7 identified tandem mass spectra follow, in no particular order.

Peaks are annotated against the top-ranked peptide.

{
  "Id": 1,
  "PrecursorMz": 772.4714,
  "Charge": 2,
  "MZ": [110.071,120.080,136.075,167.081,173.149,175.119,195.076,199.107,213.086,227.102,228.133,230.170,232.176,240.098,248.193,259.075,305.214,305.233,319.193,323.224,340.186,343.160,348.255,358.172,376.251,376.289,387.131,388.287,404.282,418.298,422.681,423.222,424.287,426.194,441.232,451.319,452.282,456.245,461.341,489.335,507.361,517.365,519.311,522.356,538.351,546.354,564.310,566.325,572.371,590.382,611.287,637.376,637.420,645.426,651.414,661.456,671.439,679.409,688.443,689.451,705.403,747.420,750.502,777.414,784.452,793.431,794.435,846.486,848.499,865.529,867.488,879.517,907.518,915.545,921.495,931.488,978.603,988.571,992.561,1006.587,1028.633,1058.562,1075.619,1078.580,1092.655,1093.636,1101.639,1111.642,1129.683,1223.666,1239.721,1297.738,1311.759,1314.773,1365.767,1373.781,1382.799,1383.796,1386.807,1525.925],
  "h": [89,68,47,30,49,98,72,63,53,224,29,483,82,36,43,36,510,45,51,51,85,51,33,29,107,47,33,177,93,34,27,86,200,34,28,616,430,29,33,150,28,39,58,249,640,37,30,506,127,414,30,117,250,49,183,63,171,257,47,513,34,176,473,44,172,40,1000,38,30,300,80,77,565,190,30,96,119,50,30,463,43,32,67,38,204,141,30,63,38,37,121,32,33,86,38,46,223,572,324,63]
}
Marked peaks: 794.435 [b4], 538.351 [y2], 451.319 [y1], 907.518 [b5], 305.214 [cleaved tag], 566.325 [b2], 750.502 [y4], 1006.587 [b6], 452.282 [b1], 865.529 [y5], 679.409 [b3], 637.420 [y3], 1092.655 [y7], 424.287 [a1], 651.414 [a3], 120.080 [Imm-F], 343.160 [internal NID], 988.571 [b6-H2O], 777.414 [b4-NH3], 848.499 [y5-NH3], 456.245 [internal NIDL], 228.133 [internal NI]
Peptide: [TMTpro]-FNIDLVSK[TMTpro] (0.99)

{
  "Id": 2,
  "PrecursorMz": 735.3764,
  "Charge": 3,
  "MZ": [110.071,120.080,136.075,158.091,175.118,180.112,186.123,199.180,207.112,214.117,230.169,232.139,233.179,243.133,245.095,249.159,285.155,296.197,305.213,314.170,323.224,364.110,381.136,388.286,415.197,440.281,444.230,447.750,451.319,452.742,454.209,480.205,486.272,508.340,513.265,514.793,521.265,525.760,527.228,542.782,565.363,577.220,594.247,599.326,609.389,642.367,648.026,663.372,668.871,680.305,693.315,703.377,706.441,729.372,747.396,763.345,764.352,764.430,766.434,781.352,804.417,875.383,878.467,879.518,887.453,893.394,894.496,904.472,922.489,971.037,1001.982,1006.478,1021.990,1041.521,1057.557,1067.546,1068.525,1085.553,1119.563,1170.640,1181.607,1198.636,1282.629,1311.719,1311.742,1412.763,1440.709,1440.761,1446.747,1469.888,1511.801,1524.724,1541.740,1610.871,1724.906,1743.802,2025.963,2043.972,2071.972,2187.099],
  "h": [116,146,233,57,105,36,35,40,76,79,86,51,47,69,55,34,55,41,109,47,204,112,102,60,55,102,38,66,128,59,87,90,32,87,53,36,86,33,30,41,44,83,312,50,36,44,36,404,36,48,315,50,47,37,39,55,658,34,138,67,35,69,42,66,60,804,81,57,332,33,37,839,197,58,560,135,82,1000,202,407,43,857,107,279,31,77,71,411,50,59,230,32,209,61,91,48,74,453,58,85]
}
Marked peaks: 1085.553 [b7], 1198.636 [b8], 1006.478 [y9], 893.394 [y8], 764.352 [y7], 1057.557 [a7], 1440.761 [b10], 1170.640 [a8], 663.372 [b3], 922.489 [b6], 693.315 [y6], 594.247 [y5], 1311.719 [b9], 136.075 [Imm-Y], 1511.801 [b11], 1541.740 [y14], 1119.563 [y10], 1067.546 [b7-H2O], 364.110 [y3-NH3], 305.213 [cleaved tag], 1282.629 [y11], 175.118 [y1], 381.136 [y3], 1724.906 [b13], 480.205 [y4], 577.220 [y5-NH3], 1068.525 [b7-NH3], 894.496 [a6], 214.117 [internal VN], 1412.763 [a10], 875.383 [y8-H2O], 243.133 [internal IE], 1610.871 [b12], 452.742 [b6-H2O^2], 904.472 [b6-H2O], 158.091 [y1-NH3], 285.155 [internal AVN], 232.139 [y2], 1743.802 [y16], 314.170 [internal IEA], 1181.607 [b8-NH3], 747.396 [b4-NH3], 729.372 [precursor-H2O^3], 186.123 [internal VN-CO], 804.417 [b5-NH3], 1524.724 [y14-NH3]
Peptide: [+304.2071]-RSDTGTYIIEAVNVC[+45.9877]GR (0.90)

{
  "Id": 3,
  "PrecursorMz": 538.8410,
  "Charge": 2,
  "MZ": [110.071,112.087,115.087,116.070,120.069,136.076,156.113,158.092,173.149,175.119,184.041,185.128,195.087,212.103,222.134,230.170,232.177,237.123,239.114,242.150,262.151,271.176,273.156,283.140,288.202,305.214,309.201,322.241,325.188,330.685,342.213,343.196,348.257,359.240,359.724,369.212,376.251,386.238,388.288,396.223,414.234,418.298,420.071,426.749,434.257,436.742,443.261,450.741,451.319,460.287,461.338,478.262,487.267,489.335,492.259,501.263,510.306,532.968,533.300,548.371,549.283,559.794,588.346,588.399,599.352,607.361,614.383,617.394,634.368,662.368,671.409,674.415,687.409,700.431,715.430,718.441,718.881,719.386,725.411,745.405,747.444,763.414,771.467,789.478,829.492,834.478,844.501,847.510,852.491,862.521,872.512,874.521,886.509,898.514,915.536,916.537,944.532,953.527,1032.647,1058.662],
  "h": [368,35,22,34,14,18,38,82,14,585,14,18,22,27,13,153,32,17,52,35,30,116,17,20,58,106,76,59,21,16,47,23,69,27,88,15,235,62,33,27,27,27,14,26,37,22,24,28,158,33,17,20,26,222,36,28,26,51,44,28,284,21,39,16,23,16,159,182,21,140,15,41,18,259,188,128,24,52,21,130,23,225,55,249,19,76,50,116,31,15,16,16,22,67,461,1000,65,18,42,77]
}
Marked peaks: 175.119 [y1], 700.431 [b4-H2O], 789.478 [b5], 376.251 [b1], 489.335 [b2], 617.394 [b3], 718.441 [b4], 271.176 [y2-NH3], 305.214 [cleaved tag], 158.092 [y1-NH3], 348.257 [a1], 288.202 [y2], 771.467 [b5-H2O], 342.213 [y3-NH3], 588.346 [y5], 112.087 [Imm-R-NH3], 460.287 [y4], 414.234 [internal IQTA], 359.240 [y3], 443.261 [y4-NH3], 343.196 [internal IQT], 325.188 [internal IQT-H2O], 461.338 [a2], 222.134 [y4-NH3^2]
Peptide: [TMTpro]-AIQTAIR (0.90); [TMTpro]-AIQTALR (0.10)
These differ only by I and L, which have the same mass.

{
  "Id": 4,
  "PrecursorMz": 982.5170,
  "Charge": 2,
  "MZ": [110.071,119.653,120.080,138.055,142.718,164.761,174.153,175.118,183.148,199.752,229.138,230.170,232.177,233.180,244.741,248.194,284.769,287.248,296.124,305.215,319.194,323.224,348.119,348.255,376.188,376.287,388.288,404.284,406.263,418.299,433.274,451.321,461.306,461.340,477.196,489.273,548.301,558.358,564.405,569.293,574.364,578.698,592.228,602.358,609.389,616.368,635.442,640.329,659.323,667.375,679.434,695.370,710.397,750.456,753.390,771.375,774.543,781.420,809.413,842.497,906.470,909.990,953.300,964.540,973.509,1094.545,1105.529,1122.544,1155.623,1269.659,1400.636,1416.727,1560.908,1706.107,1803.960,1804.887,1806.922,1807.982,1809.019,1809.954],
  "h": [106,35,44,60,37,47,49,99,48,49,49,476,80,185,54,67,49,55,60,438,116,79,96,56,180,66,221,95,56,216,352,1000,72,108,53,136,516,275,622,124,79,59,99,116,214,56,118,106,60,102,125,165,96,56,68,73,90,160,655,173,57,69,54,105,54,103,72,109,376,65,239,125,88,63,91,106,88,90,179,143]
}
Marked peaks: 451.321 [y1], 809.413 [b4], 564.405 [y2], 548.301 [b2], 305.215 [cleaved tag], 1155.623 [y7], 433.274 [b1], 1400.636 [b9], 842.497 [y4], 695.370 [b3], 781.420 [a4], 1416.727 [y9], 679.434 [y3], 1122.544 [b7], 1094.545 [a7], 667.375 [a3], 592.228 [internal PSEYD], 1269.659 [y8], 906.470 [b5], 973.509 [precursor-H2O^2], 477.196 [internal PSEY], 120.080 [Imm-F]
Peptide: [TMTpro]-QDFNPSEYDLK[TMTpro] (0.99)

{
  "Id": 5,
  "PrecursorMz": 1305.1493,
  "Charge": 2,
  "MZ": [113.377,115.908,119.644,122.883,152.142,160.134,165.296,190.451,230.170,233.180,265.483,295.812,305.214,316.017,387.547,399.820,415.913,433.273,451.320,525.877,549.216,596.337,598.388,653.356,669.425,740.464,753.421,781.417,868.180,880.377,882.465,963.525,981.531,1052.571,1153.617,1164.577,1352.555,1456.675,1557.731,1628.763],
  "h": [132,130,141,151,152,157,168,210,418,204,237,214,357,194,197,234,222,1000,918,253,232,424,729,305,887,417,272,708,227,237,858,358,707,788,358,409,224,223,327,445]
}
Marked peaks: 433.273 [b1], 451.320 [y1], 669.425 [y3], 882.465 [b5], 1052.571 [b7], 598.388 [y2], 781.417 [b4], 981.531 [b6], 1628.763 [y12], 596.337 [b2], 740.464 [y4], 1164.577 [y8], 963.525 [b6-H2O], 1153.617 [b8], 305.214 [cleaved tag], 1557.731 [y11], 653.356 [b3], 753.421 [a4], 1456.675 [y10]
Peptide: [+304.2071]-QYGQTVATYESC[+45.9877]STAAFK[+304.2071] (0.90)

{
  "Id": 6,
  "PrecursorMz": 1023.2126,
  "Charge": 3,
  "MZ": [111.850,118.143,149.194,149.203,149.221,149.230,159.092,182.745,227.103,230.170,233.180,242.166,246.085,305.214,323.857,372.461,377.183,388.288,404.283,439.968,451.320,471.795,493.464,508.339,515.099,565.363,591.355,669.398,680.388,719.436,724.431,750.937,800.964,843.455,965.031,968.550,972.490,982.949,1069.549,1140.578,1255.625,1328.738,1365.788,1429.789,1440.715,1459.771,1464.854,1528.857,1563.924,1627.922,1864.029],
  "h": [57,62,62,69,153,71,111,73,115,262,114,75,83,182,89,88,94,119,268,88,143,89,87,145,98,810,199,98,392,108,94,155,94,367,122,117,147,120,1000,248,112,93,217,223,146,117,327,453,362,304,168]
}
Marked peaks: 1069.549 [y7], 565.363 [y3], 1528.857 [b8], 680.388 [y4], 843.455 [y5], 1563.924 [b9-CH4SO], 1464.854 [b8-CH4SO], 1627.922 [b9], 404.283 [b1], 1140.578 [y8], 1429.789 [b7], 1365.788 [b7-CH4SO], 591.355 [b5^2], 305.214 [cleaved tag], 972.490 [y6], 1440.715 [y10], 508.339 [y2], 451.320 [y1], 227.103 [internal PE], 159.092 [Imm-W], 1328.738 [b6]
Peptide: [TMTpro]-VSK[TMTpro]EEM[Oxidation]TVVWNAPEYDGGK[TMTpro] (0.99)

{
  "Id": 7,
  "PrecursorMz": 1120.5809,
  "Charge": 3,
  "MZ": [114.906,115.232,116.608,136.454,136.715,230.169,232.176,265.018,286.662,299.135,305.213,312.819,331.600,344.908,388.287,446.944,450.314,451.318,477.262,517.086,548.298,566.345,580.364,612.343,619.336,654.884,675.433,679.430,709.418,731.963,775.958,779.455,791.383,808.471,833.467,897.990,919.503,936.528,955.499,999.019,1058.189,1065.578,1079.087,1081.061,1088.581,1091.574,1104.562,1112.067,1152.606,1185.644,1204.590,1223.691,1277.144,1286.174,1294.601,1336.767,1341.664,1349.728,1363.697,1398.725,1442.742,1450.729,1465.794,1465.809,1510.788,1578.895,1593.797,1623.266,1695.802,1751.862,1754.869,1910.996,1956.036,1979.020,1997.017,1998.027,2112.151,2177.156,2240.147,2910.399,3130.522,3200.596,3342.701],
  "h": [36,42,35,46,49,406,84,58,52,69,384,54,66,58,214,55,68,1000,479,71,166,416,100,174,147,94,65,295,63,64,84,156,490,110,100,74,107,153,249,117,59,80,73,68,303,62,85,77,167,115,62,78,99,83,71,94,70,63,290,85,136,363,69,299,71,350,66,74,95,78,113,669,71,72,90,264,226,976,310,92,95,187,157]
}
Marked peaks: 451.318 [y1], 791.383 [b6], 477.262 [b2], 566.345 [y2], 305.213 [cleaved tag], 1450.729 [y10], 1578.895 [b10], 1465.809 [b9], 679.430 [y3], 1363.697 [y9], 955.499 [b13^2], 612.343 [b7^2], 1152.606 [y7], 548.298 [b3], 936.528 [y5], 619.336 [b4], 999.019 [b14^2], 808.471 [y4], 919.503 [y5-NH3], 833.467 [b11^2], 1336.767 [b8], 1997.017 [b14], 1104.562 [b16^2], 1065.578 [y6], 1223.691 [b7], 897.990 [b12^2], 1979.020 [b14-H2O], 299.135 [internal SPN], 675.433 [internal K[TMTpro]LE]
Peptide: [TMTpro]-GDAAGDK[TMTpro]LELSEDSPNSEQELDK[TMTpro] (0.99)

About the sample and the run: organism=Mus musculus. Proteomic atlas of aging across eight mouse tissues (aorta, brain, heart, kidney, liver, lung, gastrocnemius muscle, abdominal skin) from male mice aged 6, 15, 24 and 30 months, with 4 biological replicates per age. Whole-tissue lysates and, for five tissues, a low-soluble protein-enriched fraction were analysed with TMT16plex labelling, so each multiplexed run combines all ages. The enzyme used for digestion was trypsin. Instrument of acquisition: Orbitrap Fusion Lumos.